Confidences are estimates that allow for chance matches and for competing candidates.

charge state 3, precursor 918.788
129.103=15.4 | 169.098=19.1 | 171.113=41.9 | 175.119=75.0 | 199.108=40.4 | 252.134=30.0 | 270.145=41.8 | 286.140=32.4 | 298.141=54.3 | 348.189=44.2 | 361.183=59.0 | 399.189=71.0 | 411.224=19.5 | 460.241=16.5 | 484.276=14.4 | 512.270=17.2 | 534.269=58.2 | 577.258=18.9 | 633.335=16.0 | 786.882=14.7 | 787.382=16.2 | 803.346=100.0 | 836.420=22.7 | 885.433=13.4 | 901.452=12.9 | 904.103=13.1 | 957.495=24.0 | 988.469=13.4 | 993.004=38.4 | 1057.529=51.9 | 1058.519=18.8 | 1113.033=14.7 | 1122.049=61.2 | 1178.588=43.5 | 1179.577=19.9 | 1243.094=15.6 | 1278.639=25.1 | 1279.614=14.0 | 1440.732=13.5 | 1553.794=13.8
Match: TPAEIEEANKVNVATLRDPETDADR
Estimated probability: 99%
Matched intensity: 76%; Species: Neurospora crassa; Neutral mass: 2753.342 Da
Peak assignments: 803.346 is y7, 175.119 is y1, 399.189 is b4, 1122.049 is y20++, 361.183 is y3, 298.141 is internal PAE, 1057.529 is y19++, 1178.588 is y21++, 171.113 is a2, 270.145 is b3, 199.108 is b2, 993.004 is y18++, 252.134 is b3-H2O, 1278.639 is y23++, 957.495 is y17++, 836.420 is y15++, 411.224 is internal PAEI, 169.098 is internal PA, 577.258 is y5, 512.270 is b5, 787.382 is y14++ isotope, 1243.094 is y22++, 786.882 is y14++, 1113.033 is y20-H2O++, 484.276 is a5, 1279.614 is b12-NH3

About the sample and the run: The origin of the sample is Neurospora crassa. Sample details: strain: FGSC 2489; genotype: wild type; medium: Vogel's salts, pre-grown on 2% sucrose; treatment: cellobiose; dose: 0.5%; time: 2 minute. Protein cleavage by trypsin. Spectra were acquired on Q Exactive.